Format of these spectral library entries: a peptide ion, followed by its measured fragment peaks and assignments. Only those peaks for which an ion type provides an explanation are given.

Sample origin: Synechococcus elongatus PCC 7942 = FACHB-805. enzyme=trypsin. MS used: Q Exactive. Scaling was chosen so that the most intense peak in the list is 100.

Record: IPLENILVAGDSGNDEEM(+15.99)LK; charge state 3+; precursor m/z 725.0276
101.071	19	int(AG-CO)
129.066	16	int(AG)
129.102	18	y1-H2O
130.086	18	y1-NH3
147.113	30	y1
183.149	19	a2
211.144	25	b2
216.098	13	int(EN-CO)
244.092	22	int(EN)
260.196	15	y2
340.186	25	int(PLE)
407.232	20	y3
454.230	36	int(PLEN)
539.318	17	a5
550.286	16	b5-NH3
567.313	69	b5
601.320	15	y5-CH4SO
652.401	26	a6
663.371	18	b6-NH3
665.316	14	y5
680.397	100	b6
716.345	14	y6-CH4SO
780.345	16	y6
793.479	41	b7
887.411	21	y8-CH4SO
894.388	15	y7
951.411	16	y8
Certainty: 99%

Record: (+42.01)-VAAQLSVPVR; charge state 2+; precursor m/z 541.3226
101.071	21	imm. Q
112.087	5	imm. R-NH3
114.092	28	a1
115.087	16	int(AA-CO)
142.086	34	b1
143.081	22	int(AA)
158.092	6	y1-NH3
169.133	10	int(VP-CO)
175.119	38	y1
197.128	14	int(VP)
200.103	21	int(AQ)
213.123	100	b2
271.140	22	int(AAQ)
284.160	35	b3
354.213	31	y3-NH3
371.240	50	y3
390.740	6	y7-H2O^2
412.219	5	b4
470.309	15	y4
557.340	68	y5
670.424	60	y6
781.456	11	y7-NH3
798.482	31	y7
869.519	11	y8
940.557	9	y9
Certainty: 99%

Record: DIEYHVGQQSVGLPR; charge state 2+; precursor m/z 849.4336
102.055	4	imm. E
110.072	71	imm. H
112.087	3	imm. R-NH3
136.076	8	imm. Y
175.119	7	y1
201.123	50	a2
209.140	13	int(HV-CO)
229.118	35	b2
237.134	13	int(HV)
255.145	17	y2-NH3
272.171	19	y2
273.134	8	int(YH-CO)
301.129	18	int(YH)
358.160	33	b3
385.256	3	y3
400.198	6	int(YHV)
412.160	4	int(EYH-H2O)
430.172	10	int(EYH)
442.277	10	y4
521.224	4	b4
541.345	5	y5
589.325	20	y11^2
628.377	7	y6
630.287	19	a5
658.282	26	b5
670.855	7	y12^2
729.357	5	a6
756.435	8	y7
757.351	10	b6
884.494	7	y8
924.491	5	y9-NH3
941.515	100	y9
1040.583	56	y10
1177.642	29	y11
1340.705	9	y12
1469.740	3	y13
Certainty: 99%

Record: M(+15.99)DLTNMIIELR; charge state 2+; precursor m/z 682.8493
175.119	73	y1
199.071	32	b2-CH4SO
263.069	100	b2
271.176	19	y2-NH3
288.203	62	y2
312.155	37	b3-CH4SO
376.154	51	b3
417.245	29	y3
530.329	40	y4
643.413	43	y5
774.453	36	y6
888.496	58	y7
989.543	77	y8
1102.625	18	y9
Certainty: 99%

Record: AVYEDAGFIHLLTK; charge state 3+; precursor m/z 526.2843
102.055	5	imm. E
110.072	13	imm. H
120.081	15	imm. F
129.102	8	y1-H2O
130.086	7	y1-NH3
136.076	100	imm. Y
143.118	59	a2
147.113	7	y1
159.076	5	int(DA-CO)
171.113	13	b2
187.071	3	int(DA)
223.155	3	int(IH-CO)
227.066	3	int(ED-H2O)
244.093	4	int(DAG)
245.077	3	int(ED)
248.160	8	y2
251.150	10	int(IH)
265.118	23	int(YE-CO)
293.113	11	int(YE)
361.244	5	y3
364.234	7	int(IHL)
391.160	3	int(DAGF)
408.140	6	int(YED)
464.784	3	y8^2
474.329	5	y4
611.388	10	y5
724.472	5	y6
928.559	5	y8
1114.626	5	y10
Certainty: 99%